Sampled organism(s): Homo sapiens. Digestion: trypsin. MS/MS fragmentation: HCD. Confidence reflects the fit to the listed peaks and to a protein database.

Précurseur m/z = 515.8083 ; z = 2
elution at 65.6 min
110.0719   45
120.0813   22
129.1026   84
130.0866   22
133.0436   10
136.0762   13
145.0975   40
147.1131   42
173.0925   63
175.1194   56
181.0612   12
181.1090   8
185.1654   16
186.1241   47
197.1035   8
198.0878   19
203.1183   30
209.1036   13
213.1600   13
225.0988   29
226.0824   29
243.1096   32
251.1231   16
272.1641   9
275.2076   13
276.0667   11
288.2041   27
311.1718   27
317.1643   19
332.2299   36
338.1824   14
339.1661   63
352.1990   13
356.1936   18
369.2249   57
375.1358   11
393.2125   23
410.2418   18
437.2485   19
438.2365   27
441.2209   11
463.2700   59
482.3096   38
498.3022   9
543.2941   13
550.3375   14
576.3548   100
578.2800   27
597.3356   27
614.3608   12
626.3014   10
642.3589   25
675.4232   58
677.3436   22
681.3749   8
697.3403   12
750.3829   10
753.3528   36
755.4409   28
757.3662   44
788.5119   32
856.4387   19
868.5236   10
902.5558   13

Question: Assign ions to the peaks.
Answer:
147.1131: y(1)
275.2076: y(2)
332.2299: y(3)
463.2700: y(4)
576.3548: y(5)
675.4232: y(6)
788.5119: y(7)
902.5558: y(8)
243.1096: b(2)
356.1936: b(3)
129.1026: y(1)-H2O
130.0866: y(1)-NH3
225.0988: b(2)-H2O
226.0824: b(2)-NH3
338.1824: b(3)-H2O
339.1661: b(3)-NH3
437.2485: b(4)-H2O
438.2365: b(4)-NH3
550.3375: b(5)-H2O
681.3749: b(6)-H2O
317.1643: internal-MGK

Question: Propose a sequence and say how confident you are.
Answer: QNLVIMGKK
Confidence: 0.99

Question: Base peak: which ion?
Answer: m/z 576.3548 is y(5): the last 5 residues (IMGKK), charge 1+.

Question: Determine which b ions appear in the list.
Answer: b2 and b3.

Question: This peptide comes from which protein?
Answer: Dihydrofolate reductase (DHFR, P00374), residues 48 to 56.